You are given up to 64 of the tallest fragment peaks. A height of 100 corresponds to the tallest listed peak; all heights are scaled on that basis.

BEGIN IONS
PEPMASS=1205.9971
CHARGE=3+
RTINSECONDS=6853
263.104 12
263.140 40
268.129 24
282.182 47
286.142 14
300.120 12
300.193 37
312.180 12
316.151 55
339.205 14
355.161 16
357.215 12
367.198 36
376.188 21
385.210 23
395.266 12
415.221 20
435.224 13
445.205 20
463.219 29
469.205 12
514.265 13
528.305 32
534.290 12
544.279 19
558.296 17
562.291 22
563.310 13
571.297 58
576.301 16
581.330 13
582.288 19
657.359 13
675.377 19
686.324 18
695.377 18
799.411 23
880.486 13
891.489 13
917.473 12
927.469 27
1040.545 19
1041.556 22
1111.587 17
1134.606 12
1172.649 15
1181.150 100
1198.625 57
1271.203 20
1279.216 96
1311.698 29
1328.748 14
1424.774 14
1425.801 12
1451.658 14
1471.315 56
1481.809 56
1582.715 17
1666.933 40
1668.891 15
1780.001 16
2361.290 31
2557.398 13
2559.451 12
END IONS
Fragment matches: y2 = 312.18 | y5 = 571.30 | y6 = 686.32 | y7 = 799.41 | y8 = 927.47 | y9 = 1040.55 | y10 = 1111.59 | y11 = 1198.63 | y12 = 1311.70 | y13 = 1424.77 | y14 = 1481.81 | y15 = 1666.93 | y16 = 1780.00 | y21 = 2361.29 | y21(2+) = 1181.15 | y23 = 2557.40 | y23(2+) = 1279.22 | y24(2+) = 1328.75 | y27(2+) = 1471.32 | b3 = 300.19 | b5 = 528.31 | b6 = 675.38 | y21-NH3(2+) = 1172.65 | b3-H2O = 282.18 | b4-H2O = 395.27 | b6-H2O = 657.36 | b10-H2O = 1041.56 | b24-NH3 = 2559.45 | int(DF) = 263.10 | int(PTS-H2O) = 268.13 | int(PTS) = 286.14 | int(SLD) = 316.15 | int(PQE) = 355.16 | int(LDF) = 376.19 | int(PTSV) = 385.21 | int(VSLD) = 415.22 | int(SLDF) = 463.22 | int(PQEN) = 469.21 | int(PTSVPV) = 581.33 | int(PQENL) = 582.29 | int(PQENLI) = 695.38
Peptide call: IVSLDFPTSVPVPQENLIK(cam)GLISALQLDTSAHR (fairly high)
Modified residues: carbamidomethylation on K19
Elemental formula: C162H267N43O50
Theoretical neutral mass: 3614.9672 Da
Backbone bonds with an ion: 19 of 32
Observed mass: 3614.969 Da
Stretches of unproven order: I1-S3, L4-D5, P7-S9, P11-V12, P13-L17, T29-A31, H32-R33

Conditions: The sample analysed here came from Bombyx mori. Sample conditions: material: whole animal; time: egg, freshly laid (white); stage: egg. Protein cleavage by trypsin. How were the spectra acquired? On Orbitrap Exploris 480, using HCD.